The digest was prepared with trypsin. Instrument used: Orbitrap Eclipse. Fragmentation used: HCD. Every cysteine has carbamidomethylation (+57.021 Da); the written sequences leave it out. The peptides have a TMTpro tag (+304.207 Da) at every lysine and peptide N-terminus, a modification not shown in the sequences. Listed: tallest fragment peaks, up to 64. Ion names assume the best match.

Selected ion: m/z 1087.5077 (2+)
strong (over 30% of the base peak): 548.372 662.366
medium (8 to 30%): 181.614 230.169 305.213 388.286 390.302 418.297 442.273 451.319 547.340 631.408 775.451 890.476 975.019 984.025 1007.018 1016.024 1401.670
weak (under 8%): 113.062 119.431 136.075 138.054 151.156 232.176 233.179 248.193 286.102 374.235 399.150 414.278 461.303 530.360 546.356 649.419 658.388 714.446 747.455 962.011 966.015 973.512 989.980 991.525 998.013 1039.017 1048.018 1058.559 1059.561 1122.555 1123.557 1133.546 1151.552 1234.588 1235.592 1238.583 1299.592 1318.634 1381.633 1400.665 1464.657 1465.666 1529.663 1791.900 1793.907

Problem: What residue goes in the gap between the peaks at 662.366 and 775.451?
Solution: It works out to 113.085, which fits leucine or isoleucine (L/I) (residue mass 113.084).

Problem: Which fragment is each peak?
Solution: 305.213 is cleaved tag, 390.302 is a1, 418.297 is b1, 451.319 is y1, 530.360 is y2-H2O, 547.340 is b2, 548.372 is y2, 631.408 is y3-H3PO4, 662.366 is b3, 747.455 is a4, 775.451 is b4, 890.476 is b5, 973.512 is b6-H2O, 991.525 is b6, 1123.557 is a7, 1133.546 is b7-H2O, 1151.552 is b7, 1234.588 is b8-CH4SO, 1235.592 is b8-CH4SO M+1, 1381.633 is b9-CH4SO

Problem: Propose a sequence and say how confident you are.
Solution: {"LEDLDTCM[Oxidation]M[Oxidation]T[Phospho]PK": 0.98}

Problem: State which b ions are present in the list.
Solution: b1, b2, b3, b4, b5, b6 and b7.

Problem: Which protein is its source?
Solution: F-actin-uncapping protein LRRC16A (CARMIL1, Q5VZK9), residues 907 to 918.

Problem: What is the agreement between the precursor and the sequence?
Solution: The computed m/z is 1087.5074; the error is therefore +0.2 ppm.